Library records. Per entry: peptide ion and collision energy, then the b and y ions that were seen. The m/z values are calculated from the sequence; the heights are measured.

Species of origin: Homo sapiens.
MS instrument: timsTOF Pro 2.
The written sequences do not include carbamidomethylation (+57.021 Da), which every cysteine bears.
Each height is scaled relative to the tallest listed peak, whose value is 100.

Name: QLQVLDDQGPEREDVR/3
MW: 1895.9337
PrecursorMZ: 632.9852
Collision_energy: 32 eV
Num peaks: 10
274.187 26 y2
469.277 31 b4
518.257 16 y4
543.270 49 y9 2+
582.361 35 b5
600.784 46 y10 2+
658.297 100 y11 2+
714.839 46 y12 2+
764.374 57 y13 2+
828.403 31 y14 2+

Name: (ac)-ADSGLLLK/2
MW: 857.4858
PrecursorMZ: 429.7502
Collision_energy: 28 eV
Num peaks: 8
229.082 25 b2
260.197 51 y2
316.114 34 b3
373.135 19 b4
373.281 52 y3
543.386 29 y5
630.419 31 y6
745.445 100 y7

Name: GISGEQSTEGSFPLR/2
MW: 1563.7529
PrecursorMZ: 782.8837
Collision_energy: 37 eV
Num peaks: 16
385.256 100 y3
444.209 42 b5
532.324 59 y4
572.267 36 b6
619.356 37 y5
659.299 79 b7
676.378 83 y6
760.347 49 b8
805.420 26 y7
889.390 39 b9
906.468 45 y8
993.500 50 y9
1033.443 36 b11
1121.559 28 y10
1250.601 40 y11
1307.623 27 y12

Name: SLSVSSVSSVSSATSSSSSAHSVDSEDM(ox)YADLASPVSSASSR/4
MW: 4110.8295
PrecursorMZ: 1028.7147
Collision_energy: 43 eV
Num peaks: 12
395.706 100 y8 2+
420.220 64 y4
439.222 88 y9 2+
507.252 60 y5
594.284 31 y6
660.356 51 b7
790.405 49 y8
877.437 49 y9
948.474 63 y10
1020.521 63 b11
1061.559 52 y11
1176.585 39 y12

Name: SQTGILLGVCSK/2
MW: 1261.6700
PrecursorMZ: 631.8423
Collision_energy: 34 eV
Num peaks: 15
216.098 48 b2
234.145 42 y2
317.146 22 b3
374.167 49 b4
394.175 31 y3
487.251 48 b5
493.244 86 y4
550.265 100 y5
663.349 46 y6
770.441 31 b8
776.433 78 y7
869.509 42 b9
889.518 54 y8
946.539 22 y9
1047.587 39 y10

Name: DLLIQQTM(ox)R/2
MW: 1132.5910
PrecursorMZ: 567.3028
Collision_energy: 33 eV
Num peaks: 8
229.118 92 b2
342.202 92 b3
423.202 99 y3
551.261 86 y4
679.319 100 y5
792.403 71 y6
905.487 79 y7
959.487 86 b8

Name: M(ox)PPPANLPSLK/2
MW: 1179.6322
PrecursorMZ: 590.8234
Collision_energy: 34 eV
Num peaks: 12
260.197 97 y2
342.148 100 b3
439.201 57 b4
444.282 78 y4
557.366 63 y5
671.409 36 y6
737.365 46 b7
742.446 55 y7
839.499 60 y8
921.450 45 b9
936.551 42 y9
1033.604 54 y10

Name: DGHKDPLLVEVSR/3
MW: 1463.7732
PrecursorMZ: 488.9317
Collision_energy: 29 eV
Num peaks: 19
310.115 33 b3
325.648 40 b6 2+
361.219 49 y3
382.190 42 b7 2+
438.210 20 b4
438.732 37 b8 2+
488.267 22 b9 2+
490.262 100 y4
552.788 32 b10 2+
553.237 26 b5
589.330 90 y5
646.870 28 y11 2+
650.289 31 b6
702.414 33 y6
763.373 52 b7
815.499 15 y7
876.457 19 b8
912.551 20 y8
975.526 28 b9

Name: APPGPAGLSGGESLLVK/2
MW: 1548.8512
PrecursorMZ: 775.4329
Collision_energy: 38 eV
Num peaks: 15
323.171 57 b4
359.265 93 y3
472.349 98 y4
491.261 68 b6
661.367 35 b8
745.445 43 y7
802.467 100 y8
889.499 24 y9
1002.583 27 y10
1059.604 35 y11
1191.600 49 b14
1227.694 56 y13
1284.716 48 y14
1381.769 32 y15
1403.753 14 b16

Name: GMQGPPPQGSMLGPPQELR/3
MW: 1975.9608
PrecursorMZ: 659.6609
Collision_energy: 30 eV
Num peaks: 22
321.682 62 y5 2+
370.208 71 y6 2+
374.149 21 b4
398.719 61 y7 2+
455.261 41 y8 2+
471.202 53 b5
568.255 56 b6
592.808 64 y11 2+
642.357 74 y5
705.364 24 y13 2+
739.410 42 y6
753.890 36 y14 2+
793.366 31 b8
796.431 100 y7
802.417 18 y15 2+
830.927 62 y16 2+
909.515 35 y8
937.420 80 b10
1068.460 20 b11
1127.588 26 y10
1184.609 21 y11
1238.566 27 b13